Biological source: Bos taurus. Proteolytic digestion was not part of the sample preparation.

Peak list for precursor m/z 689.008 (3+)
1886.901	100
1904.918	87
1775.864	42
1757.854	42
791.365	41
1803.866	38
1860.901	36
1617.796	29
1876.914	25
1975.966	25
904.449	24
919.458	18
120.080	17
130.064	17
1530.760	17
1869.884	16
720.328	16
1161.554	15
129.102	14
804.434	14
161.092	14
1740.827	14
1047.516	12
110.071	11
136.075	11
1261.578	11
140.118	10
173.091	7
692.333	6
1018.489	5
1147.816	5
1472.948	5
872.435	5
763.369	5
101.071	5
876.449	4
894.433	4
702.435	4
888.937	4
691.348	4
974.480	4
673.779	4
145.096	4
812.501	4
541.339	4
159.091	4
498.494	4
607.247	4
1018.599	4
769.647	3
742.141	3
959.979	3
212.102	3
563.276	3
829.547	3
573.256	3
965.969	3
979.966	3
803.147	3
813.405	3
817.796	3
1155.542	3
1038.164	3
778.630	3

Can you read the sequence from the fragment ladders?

With a charge of 3+, the precursor at m/z 689.008 amounts to 2064.002 Da as a neutral molecule.

The y series goes from the C-terminus, and its starting value is water plus a proton (19.018):
y2 161.092: +142.074 = a gap consistent with A + A
y(n) 691.348: +530.256 = a stretch that the mass alone does not identify
y(n) 804.434: +113.086 = L/I
y(n) 919.458: +115.024 = D
y(n) 1047.516: +128.058 = Q
y(n) 1161.554: +114.038 = N
Delta (MH+ - last y): 903.46 = a stretch that the mass alone does not identify

b ladder, starting at 1.007 for a proton, read from the N-terminus:
b(n) 607.247: +606.240 = a stretch that the mass alone does not identify
b(n) 720.328: +113.081 = L/I
b(n) 791.365: +71.037 = A
b(n) 904.449: +113.084 = L/I
b(n) 1018.489: +114.040 = N
b(n) 1261.578: +243.089 = a gap (could be D + Q, or E + N, or G + W, in either order)
b(n) 1530.760: +269.182 = a gap (could be L/I + R, in either order)
b(n) 1617.796: +87.036 = S
b(n) 1803.866: +186.070 = W
b(n) 1904.918: +101.052 = T
b(n) 1975.966: +71.048 = A
Difference between MH+ less water and the last b ion: 71.03 = A

Across the two ladders, b 1530.760 to the complement of y 691.348: 156.09 = R

From these steps alone: <gap 606.240>LALNQDLRSWTAA. Mass does not tell L from I, so L stands for either.

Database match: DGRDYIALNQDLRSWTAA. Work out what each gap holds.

Gap 606.240 -> DGRDY (606.240)
Calculated mass 2064.002 Da; observed 2064.002 Da.

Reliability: 99%
Ion assignments: 101.071 = immonium Q, 136.075 = immonium Y, 145.096 = int TA-CO, 159.091 = immonium W, 161.092 = y2, 173.091 = int TA, 607.247 = b5, 691.348 = y6, 692.333 = a6, 720.328 = b6, 763.369 = a7, 791.365 = b7, 804.434 = y7, 876.449 = a8, 904.449 = b8, 919.458 = y8, 979.966 = b17-NH3++, 1018.489 = b9, 1047.516 = y9, 1161.554 = y10, 1261.578 = b11, 1530.760 = b13, 1617.796 = b14, 1803.866 = b15, 1876.914 = a16, 1886.901 = b16-H2O, 1904.918 = b16, 1975.966 = b17